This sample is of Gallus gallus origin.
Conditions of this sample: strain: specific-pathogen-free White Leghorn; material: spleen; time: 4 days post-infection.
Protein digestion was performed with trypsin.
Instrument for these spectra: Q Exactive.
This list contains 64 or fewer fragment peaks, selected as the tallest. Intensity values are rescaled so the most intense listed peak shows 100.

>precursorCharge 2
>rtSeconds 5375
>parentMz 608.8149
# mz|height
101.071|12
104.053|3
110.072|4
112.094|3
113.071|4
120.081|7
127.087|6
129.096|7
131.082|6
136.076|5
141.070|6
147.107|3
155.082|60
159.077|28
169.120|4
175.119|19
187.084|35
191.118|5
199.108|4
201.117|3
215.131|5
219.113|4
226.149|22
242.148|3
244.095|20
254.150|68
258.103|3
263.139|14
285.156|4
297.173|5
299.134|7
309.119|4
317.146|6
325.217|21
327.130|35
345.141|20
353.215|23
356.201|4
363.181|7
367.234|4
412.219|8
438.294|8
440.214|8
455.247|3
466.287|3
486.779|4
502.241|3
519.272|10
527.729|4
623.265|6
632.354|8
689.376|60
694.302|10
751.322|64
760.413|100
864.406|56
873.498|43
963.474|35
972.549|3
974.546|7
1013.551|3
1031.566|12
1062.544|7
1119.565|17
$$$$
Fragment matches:
m/z 175.119: y1
m/z 363.181: y3
m/z 623.265: y5
m/z 694.302: y6
m/z 751.322: y7
m/z 864.406: y8
m/z 963.474: y9
m/z 1062.544: y10
m/z 1119.565: y11
m/z 155.082: b2
m/z 254.150: b3
m/z 353.215: b4
m/z 127.087: a2
m/z 242.148: LGA internal
m/z 104.053: imm M
Hits:
1. PGVVLGAMEMGR [99%]
Monoisotopic mass: 1215.6104 Da
Precursor error: +4.0 ppm
Cleavages seen: 9 of 11
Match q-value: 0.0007
From protein: Aldo-keto reductase family 7 member A2 (AKR7A2, A0A8V0ZF25)
Position in protein: 8-19
Taxon: Gallus gallus
Order not fixed by the main ion series: M8-E9, M10-G11